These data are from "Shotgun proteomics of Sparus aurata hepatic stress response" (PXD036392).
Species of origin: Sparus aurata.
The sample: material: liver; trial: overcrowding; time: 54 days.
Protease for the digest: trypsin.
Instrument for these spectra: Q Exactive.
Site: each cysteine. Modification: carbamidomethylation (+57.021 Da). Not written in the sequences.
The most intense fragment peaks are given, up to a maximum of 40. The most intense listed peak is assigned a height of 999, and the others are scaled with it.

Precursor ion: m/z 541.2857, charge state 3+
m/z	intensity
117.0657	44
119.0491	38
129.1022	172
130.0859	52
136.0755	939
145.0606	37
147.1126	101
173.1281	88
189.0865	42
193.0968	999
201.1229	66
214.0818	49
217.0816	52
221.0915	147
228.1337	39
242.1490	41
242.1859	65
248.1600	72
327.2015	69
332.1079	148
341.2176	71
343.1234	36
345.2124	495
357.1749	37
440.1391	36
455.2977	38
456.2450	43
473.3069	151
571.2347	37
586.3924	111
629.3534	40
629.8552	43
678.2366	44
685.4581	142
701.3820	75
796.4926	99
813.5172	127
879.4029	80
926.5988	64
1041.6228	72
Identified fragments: 147.1126 (y1), 248.1600 (y2), 345.2124 (y3), 473.3069 (y4), 586.3924 (y5), 685.4581 (y6), 813.5172 (y7), 926.5988 (y8), 1041.6228 (y9), 629.3534 (y11²⁺), 701.3820 (y13²⁺), 221.0915 (b2), 129.1022 (y1-H2O), 130.0859 (y1-NH3), 327.2015 (y3-H2O), 455.2977 (y4-H2O), 796.4926 (y7-NH3), 678.2366 (b7-H2O), 193.0968 (a2), 117.0657 (internal-GS-CO), 145.0606 (internal-GS), 189.0865 (internal-SE-CO), 217.0816 (internal-SE), 228.1337 (internal-QV), 242.1490 (internal-IQ), 242.1859 (internal-LK), 332.1079 (internal-SED), 341.2176 (internal-IQV), 357.1749 (internal-DIQ), 456.2450 (internal-DIQV), 136.0755 (Y immonium), 629.8552 (y11²⁺ isotope)
Sequence: GYGSSEDIQVLKPTK 0.99
Mods: none
Mass error: -0.4 ppm
Intensity explained: 92%
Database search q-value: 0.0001
Residues the ladder does not order: G1-Y2, G3-S4, S5-E6